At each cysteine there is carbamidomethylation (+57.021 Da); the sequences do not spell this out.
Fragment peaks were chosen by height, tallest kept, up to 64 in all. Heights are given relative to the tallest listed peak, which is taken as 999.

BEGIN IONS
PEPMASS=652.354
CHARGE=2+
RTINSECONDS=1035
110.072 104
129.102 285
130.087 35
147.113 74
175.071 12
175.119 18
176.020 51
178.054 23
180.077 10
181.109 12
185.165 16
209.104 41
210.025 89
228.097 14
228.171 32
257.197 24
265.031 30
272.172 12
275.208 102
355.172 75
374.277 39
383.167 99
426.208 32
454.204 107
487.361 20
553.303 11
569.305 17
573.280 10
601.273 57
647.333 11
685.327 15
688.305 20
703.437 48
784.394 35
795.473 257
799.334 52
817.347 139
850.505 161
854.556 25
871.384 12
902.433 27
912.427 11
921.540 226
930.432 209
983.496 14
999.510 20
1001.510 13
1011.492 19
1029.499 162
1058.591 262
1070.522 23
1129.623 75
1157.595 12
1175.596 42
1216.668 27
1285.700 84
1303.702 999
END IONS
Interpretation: SSAHAFSEIVKK
Chance of being right: 0.99
Not ruled out: n/a
PTMs: none
Theoretical neutral mass: 1302.6932 Da
Bonds covered: 11 of 11
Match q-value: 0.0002
Source protein: ADP/ATP translocase (ACA1_128450, L8GUU6)
Protein positions: 258-269
Taxon: Acanthamoeba castellanii
Observed mass: 1302.693 Da
Order not shown by the fragments: none
Annotated peaks: 1303.702 is p | 129.102 is y1-H2O | 1058.591 is y9 | 921.540 is y8 | 930.432 is b9 | 1029.499 is b10 | 850.505 is y7 | 817.347 is b8 | 454.204 is b5 | 110.072 is imm. H | 275.208 is y2 | 383.167 is b4 | 355.172 is a4 | 147.113 is y1 | 601.273 is b6 | 799.334 is b8-H2O | 703.437 is y6 | 209.104 is internal-AH | 374.277 is y3 | 130.087 is y1-NH3 | 426.208 is a5 | 228.171 is internal-VK | 1216.668 is y11 | 902.433 is a9 | 257.197 is y2-H2O | 688.305 is b7 | 487.361 is y4 | 1011.492 is b10-H2O | 228.097 is b3-H2O | 1001.510 is a10 | 181.109 is internal-AH-CO | 1157.595 is b11 | 175.071 is b2 | 912.427 is b9-H2O | 573.280 is a6

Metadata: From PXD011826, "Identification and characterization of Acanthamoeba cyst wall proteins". The sample was sourced from Acanthamoeba castellanii str. Neff. Sample details: strain: Neff; material: purified mature cyst walls. Cleaved with trypsin.